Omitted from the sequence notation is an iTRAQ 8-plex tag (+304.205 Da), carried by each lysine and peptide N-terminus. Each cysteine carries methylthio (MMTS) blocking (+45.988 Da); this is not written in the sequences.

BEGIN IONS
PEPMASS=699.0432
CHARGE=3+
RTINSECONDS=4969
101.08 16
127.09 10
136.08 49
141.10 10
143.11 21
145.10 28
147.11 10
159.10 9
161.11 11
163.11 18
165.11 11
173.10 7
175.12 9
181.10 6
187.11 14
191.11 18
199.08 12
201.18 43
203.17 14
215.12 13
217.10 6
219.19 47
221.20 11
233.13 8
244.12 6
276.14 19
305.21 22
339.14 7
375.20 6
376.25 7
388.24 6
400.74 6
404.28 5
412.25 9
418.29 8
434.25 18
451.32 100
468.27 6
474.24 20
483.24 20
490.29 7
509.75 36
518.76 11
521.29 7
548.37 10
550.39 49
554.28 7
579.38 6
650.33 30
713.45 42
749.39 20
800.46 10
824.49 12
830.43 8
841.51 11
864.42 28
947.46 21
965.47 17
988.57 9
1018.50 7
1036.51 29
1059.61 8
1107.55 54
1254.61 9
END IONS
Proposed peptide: ESEVDTAAFQYVK (prob. 0.99)
PTMs: only the fixed ones | Molecular formula: C80[13C]14H147N21[15N]2O30 | Monoisotopic mass: 2094.1095 Da | Precursor mass error: -0.8 ppm | Explained intensity: 49% | Neutral mass: 2094.108 Da | Stretches of unproven order: none
Labelled peaks: 451.32 is y1, 1107.55 is b8, 550.39 is y2, 136.08 is Imm-Y, 713.45 is y3, 650.33 is b3, 1036.51 is b7, 864.42 is b5, 305.21 is whole tag, 947.46 is b6-H2O, 749.39 is b4, 434.25 is b1, 965.47 is b6, 824.49 is y4-NH3, 841.51 is y4, 1254.61 is b9, 988.57 is y5, 1059.61 is y6, 1018.50 is b7-H2O, 521.29 is b2

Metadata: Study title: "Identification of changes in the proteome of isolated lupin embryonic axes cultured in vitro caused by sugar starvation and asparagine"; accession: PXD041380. The study covers Lupinus albus and Lupinus mutabilis. Axes ground in liquid nitrogen, Tris buffer extraction, TCA/acetone precipitation, FASP digestion, iTRAQ 8plex labelling, pooled, high-pH reversed-phase fractionation (25 fractions), LC-MS/MS on Q Exactive. Sample details: material: embryonic axes; time: 96 h in vitro culture; medium: Heller medium. Digestion of the proteins employed trypsin. Instrument of acquisition: Q Exactive.